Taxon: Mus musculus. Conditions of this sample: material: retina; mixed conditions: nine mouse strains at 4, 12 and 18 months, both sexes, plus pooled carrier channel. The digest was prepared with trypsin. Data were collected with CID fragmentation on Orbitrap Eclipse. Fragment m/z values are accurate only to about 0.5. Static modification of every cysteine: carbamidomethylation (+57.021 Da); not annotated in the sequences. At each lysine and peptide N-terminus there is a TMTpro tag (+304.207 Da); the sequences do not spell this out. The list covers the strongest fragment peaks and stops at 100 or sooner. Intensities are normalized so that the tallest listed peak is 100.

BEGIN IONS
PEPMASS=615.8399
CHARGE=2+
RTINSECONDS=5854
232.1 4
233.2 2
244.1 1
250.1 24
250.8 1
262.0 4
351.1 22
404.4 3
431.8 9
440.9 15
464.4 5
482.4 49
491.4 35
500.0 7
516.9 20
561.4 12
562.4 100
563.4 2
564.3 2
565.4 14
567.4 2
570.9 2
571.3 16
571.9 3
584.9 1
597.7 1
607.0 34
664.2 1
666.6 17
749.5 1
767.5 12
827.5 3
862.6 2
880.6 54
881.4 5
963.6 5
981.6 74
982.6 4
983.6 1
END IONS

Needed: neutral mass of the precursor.
Taking the proton mass 1.00728 off the m/z and then multiplying by 2 gives 1229.665 Da.

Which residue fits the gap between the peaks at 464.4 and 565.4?
Observed difference: 101.0. Matching residue: threonine (T). Residue mass: 101.0.

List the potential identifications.
VYVTLTCA 0.99

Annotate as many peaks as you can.
- y2-18, 232.1
- y2, 250.1
- y3, 351.1
- b1, 404.4
- y4, 464.4
- y5, 565.4
- b2, 567.4
- precursor-18^2+, 607.0
- b3, 666.6
- b4-18, 749.5
- b4, 767.5
- y7, 827.5
- b5-18, 862.6
- b5, 880.6
- b6-18, 963.6
- b6, 981.6
- b6 M+1, 982.6